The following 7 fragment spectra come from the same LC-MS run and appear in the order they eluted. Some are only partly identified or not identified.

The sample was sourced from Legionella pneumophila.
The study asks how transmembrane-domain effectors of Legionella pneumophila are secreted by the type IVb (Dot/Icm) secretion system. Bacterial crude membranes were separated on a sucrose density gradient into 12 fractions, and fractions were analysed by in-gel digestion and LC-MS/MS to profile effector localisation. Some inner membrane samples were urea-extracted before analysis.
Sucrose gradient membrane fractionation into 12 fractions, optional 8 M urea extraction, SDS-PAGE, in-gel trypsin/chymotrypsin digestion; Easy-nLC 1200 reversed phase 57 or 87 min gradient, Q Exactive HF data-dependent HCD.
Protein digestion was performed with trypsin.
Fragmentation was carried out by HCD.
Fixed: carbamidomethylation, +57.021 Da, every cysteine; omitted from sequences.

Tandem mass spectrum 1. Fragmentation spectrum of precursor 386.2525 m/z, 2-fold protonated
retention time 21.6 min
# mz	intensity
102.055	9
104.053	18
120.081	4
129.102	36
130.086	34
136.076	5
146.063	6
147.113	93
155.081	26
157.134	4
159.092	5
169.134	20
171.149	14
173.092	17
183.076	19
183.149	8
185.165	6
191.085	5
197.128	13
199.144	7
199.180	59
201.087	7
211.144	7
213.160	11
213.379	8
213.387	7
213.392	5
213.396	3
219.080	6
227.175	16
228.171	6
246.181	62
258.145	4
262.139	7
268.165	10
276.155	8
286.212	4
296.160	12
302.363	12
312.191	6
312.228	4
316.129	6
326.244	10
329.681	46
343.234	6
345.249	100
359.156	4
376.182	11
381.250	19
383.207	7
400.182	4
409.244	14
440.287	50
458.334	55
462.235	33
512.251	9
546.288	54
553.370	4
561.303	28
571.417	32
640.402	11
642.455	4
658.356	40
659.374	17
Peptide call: EALIVVK - 0.98
PTMs: none; Error: +0.3 ppm; Protein's organism: Legionella pneumophila; Precursor neutral mass: 770.490 Da
Fragment ions: {"102.055": "a1", "129.102": "y1-H2O", "130.086": "y1-NH3", "147.113": "y1", "173.092": "a2", "183.076": "b2-H2O", "201.087": "b2", "228.171": "y2-H2O", "246.181": "y2", "286.212": "y5++", "296.160": "b3-H2O", "312.228": "int. IVV", "326.244": "int. LIV", "345.249": "y3", "409.244": "b4-H2O", "458.334": "y4", "571.417": "y5", "642.455": "y6"}

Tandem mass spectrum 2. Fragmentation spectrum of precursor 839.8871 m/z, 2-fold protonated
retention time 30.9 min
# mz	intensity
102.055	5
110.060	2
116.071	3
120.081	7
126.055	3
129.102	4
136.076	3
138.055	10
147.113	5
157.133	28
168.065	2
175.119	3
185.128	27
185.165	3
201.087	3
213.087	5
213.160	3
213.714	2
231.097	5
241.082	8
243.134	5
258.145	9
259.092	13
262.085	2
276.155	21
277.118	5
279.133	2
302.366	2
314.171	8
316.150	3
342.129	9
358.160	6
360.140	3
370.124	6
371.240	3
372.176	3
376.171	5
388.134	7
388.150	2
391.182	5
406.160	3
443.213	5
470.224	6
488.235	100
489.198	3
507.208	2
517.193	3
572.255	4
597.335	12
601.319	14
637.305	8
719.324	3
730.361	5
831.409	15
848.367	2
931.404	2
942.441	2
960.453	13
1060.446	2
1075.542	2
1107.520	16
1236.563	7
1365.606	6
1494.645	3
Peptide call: unidentified
Precursor neutral mass: 1677.760 Da

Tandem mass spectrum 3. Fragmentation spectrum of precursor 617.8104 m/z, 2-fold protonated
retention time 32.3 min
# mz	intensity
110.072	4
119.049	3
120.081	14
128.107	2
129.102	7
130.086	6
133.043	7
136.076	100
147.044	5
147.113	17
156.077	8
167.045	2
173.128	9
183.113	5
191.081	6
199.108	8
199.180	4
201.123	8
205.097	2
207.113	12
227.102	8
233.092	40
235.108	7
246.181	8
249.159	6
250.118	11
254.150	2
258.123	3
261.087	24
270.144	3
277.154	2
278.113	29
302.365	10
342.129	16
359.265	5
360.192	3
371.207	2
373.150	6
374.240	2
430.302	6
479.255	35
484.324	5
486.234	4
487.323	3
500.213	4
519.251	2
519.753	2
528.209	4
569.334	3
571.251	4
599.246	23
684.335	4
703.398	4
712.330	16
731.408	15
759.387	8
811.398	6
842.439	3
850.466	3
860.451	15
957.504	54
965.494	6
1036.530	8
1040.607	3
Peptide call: YNPEDWAIVK - 0.98
PTMs: none; Error: +2.6 ppm; Precursor neutral mass: 1233.606 Da
Fragment ions: {"129.102": "y1-H2O", "130.086": "y1-NH3", "136.076": "imm Y", "147.113": "y1", "199.108": "int. PE-CO", "227.102": "int. PE", "246.181": "y2", "250.118": "a2", "258.123": "int. WA", "261.087": "b2-NH3", "278.113": "b2", "342.129": "int. PED", "359.265": "y3", "371.207": "int. WAI", "373.150": "int. DWA", "430.302": "y4", "479.255": "y8++", "486.234": "int. DWAI", "528.209": "int. PEDW", "599.246": "int. PEDWA", "712.330": "int. PEDWAI", "731.408": "y6", "842.439": "y7-H2O", "860.451": "y7", "957.504": "y8"}

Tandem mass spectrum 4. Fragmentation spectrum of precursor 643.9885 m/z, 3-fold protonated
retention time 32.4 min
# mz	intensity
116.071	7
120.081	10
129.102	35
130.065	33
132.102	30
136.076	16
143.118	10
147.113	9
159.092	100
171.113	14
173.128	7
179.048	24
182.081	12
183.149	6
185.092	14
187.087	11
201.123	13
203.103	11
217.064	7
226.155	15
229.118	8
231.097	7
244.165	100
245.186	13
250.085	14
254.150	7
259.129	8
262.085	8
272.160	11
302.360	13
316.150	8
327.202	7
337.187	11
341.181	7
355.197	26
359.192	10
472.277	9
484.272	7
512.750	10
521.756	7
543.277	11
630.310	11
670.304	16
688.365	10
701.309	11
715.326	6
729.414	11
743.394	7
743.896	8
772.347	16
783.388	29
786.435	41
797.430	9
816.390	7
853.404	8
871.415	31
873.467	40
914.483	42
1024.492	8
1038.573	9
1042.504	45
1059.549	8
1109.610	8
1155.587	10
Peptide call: not identified
Precursor neutral mass: 1928.944 Da

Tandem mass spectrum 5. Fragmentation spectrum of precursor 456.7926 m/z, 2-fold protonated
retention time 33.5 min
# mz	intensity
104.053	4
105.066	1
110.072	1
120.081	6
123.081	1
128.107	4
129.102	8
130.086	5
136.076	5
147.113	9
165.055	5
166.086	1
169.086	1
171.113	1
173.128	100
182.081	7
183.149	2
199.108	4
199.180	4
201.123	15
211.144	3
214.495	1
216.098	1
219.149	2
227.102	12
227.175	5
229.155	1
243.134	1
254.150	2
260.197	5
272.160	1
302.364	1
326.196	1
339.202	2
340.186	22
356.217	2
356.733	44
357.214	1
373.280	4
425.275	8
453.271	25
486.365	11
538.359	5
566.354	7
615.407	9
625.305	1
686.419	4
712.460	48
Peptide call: SIPELLIK - 0.95
PTMs: none; Error: +1.6 ppm; Precursor neutral mass: 911.571 Da
Fragment ions: {"129.102": "y1-H2O", "130.086": "y1-NH3", "147.113": "y1", "173.128": "a2", "183.149": "int. IP-CO", "199.108": "int. PE-CO", "199.180": "int. LL-CO", "201.123": "b2", "211.144": "int. IP", "227.102": "int. PE", "227.175": "int. LL", "243.134": "int. EL", "260.197": "y2", "340.186": "int. IPE", "356.217": "int. ELL", "356.733": "y6++", "373.280": "y3", "453.271": "int. IPEL", "486.365": "y4", "566.354": "int. PELLI", "615.407": "y5", "712.460": "y6"}

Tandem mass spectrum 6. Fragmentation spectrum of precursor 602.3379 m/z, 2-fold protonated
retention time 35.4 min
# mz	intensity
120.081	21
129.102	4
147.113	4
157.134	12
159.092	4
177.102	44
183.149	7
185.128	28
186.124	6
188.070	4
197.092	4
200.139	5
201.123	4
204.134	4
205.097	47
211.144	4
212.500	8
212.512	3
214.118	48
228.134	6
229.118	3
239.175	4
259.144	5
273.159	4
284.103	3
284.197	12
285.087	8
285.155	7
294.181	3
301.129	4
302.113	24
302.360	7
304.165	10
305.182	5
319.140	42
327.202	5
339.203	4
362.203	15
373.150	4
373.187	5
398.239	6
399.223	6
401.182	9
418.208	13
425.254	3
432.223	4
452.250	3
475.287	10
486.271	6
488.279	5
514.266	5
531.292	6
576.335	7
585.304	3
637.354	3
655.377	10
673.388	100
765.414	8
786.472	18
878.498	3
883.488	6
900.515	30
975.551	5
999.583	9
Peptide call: LDPLQLDYVK - 0.60
Precursor neutral mass: 1202.661 Da
Fragment ions: {"129.102": "y1-H2O", "147.113": "y1", "201.123": "a2", "229.118": "b2", "488.279": "y8++", "637.354": "y5", "765.414": "y6", "878.498": "y7", "975.551": "y8"}

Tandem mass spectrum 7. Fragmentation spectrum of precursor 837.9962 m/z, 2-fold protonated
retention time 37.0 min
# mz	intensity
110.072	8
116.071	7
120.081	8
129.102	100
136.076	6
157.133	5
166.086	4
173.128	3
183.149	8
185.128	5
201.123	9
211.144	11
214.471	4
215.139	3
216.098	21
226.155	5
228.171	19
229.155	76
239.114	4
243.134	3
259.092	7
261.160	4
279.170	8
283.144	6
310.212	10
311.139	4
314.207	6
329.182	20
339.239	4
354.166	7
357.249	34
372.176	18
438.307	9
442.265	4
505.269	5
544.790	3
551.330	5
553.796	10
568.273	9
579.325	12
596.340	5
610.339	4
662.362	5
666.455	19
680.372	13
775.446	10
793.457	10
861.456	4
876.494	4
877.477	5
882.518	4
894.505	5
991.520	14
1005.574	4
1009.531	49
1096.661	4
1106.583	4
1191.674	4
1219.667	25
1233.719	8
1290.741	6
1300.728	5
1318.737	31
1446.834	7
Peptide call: unknown
Precursor neutral mass: 1673.978 Da